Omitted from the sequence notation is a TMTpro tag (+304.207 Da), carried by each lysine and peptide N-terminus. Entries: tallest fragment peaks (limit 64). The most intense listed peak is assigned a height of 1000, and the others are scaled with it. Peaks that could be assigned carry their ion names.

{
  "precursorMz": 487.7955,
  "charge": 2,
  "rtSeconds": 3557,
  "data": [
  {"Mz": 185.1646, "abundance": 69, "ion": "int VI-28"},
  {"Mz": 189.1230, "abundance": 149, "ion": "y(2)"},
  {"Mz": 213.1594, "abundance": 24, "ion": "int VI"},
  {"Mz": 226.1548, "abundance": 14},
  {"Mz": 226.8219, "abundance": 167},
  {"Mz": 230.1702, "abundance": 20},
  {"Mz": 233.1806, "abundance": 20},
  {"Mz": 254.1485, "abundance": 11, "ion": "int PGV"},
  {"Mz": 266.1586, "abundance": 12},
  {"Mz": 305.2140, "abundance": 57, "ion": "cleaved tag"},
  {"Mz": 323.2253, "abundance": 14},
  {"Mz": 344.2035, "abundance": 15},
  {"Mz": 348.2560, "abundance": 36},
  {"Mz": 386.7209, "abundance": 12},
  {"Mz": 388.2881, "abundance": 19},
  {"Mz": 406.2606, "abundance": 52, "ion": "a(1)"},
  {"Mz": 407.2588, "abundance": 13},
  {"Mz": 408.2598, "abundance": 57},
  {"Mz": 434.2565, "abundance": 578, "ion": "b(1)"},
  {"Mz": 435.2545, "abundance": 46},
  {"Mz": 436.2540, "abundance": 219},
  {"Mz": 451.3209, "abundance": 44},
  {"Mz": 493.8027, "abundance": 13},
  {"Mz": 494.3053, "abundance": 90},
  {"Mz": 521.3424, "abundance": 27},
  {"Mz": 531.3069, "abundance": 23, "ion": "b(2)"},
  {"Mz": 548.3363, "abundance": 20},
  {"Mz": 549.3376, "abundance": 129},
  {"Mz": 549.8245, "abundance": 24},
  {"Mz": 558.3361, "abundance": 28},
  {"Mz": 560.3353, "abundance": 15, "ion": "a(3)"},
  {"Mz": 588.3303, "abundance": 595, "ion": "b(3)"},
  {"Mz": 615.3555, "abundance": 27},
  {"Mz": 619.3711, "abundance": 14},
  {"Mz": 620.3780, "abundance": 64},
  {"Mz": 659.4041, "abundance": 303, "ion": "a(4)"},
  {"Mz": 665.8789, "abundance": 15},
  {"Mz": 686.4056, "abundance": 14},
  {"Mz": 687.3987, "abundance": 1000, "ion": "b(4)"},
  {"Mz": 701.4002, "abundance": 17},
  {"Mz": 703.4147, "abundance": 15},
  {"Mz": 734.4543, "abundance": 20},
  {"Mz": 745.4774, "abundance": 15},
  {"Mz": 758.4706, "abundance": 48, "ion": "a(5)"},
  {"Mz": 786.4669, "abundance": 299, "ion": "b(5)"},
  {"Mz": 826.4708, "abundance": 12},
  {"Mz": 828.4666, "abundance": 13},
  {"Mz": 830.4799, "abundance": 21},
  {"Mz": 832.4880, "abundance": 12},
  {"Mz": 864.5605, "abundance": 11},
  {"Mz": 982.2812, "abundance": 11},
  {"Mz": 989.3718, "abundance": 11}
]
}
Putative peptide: EPGVVIG
Match confidence: moderate
Other candidates: none
Neutral mass: 973.576 Da

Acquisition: The sample was prepared from Bdellovibrio bacteriovorus HD100. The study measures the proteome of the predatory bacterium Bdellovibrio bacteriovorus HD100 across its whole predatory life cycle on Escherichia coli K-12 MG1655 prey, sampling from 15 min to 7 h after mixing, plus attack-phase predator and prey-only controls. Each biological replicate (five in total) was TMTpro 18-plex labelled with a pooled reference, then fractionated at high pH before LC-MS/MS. Sample conditions: strain: HD100 and K-12 MG1655; material: cell pellet; genotype: wild type; medium: Ca/HEPES buffer. Enzyme used for proteolysis: trypsin. Instrument used: Orbitrap Fusion Lumos.